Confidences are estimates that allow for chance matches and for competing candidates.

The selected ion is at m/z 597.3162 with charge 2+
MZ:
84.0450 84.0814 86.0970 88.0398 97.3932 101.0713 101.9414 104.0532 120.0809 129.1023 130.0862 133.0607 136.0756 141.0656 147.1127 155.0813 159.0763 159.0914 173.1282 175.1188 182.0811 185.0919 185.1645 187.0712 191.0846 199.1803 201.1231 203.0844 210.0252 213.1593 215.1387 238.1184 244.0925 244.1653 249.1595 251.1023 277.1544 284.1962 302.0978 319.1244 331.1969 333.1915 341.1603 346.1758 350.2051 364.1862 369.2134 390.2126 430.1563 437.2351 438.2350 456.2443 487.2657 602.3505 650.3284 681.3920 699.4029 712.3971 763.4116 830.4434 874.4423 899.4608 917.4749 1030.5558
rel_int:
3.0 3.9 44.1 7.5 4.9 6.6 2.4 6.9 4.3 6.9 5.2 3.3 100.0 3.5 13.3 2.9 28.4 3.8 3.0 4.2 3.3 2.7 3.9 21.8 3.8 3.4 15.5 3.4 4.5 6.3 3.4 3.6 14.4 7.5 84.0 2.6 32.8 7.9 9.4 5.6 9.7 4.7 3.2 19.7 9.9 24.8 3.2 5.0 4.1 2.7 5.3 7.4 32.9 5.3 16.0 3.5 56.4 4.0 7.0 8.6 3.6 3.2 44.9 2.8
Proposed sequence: YLSMPGTLSPK
Reliability: secure
Could also be: nothing close
Modified residues: none
Share of listed intensity explained: 72%
Cleavages seen: 8 of 10
Protein match: Alpha-glucosidase (PLOB_00004535, A0ABN8N9R5)
Organism: Porites lobata
Specificity: one end was not made by the enzyme
Order taken from the database: G6-L8
What each peak is: 147.1127 y1 | 244.1653 y2 | 331.1969 y3 | 602.3505 y6 | 699.4029 y7 | 350.2051 y7²⁺ | 830.4434 y8 | 917.4749 y9 | 1030.5558 y10 | 277.1544 b2 | 364.1862 b3 | 129.1023 y1-H2O | 130.0862 y1-NH3 | 681.3920 y7-H2O | 899.4608 y9-H2O | 346.1758 b3-H2O | 249.1595 a2 | 141.0656 int(GT-H2O) | 155.0813 int(PG) | 159.0763 int(GT) | 173.1282 int(LS-CO) | 185.0919 int(SP) | 201.1231 int(LS) | 215.1387 int(TL) | 369.2134 int(PGTL) | 456.2443 int(PGTLS) | 84.0814 imm(K-NH3) | 86.0970 imm(L/I) | 104.0532 imm(M) | 136.0756 imm(Y)

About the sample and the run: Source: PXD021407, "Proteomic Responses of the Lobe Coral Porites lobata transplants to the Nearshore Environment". Organism(s): Porites lobata. Reciprocal transplant experiment with lobe coral colonies from a polluted nearshore site and a less polluted offshore site, testing whether the populations are locally adapted. Fragments of three colonies per population were back- or cross-transplanted for 30 days (4 origin-by-site treatments) and the coral host proteome was compared. Recorded for this sample: material: coral fragment; extract: host S9 post-mitochondrial protein fraction, tryptic digest. For digestion, trypsin was used. Mass spectrometer Q Exactive, fragmentation HCD.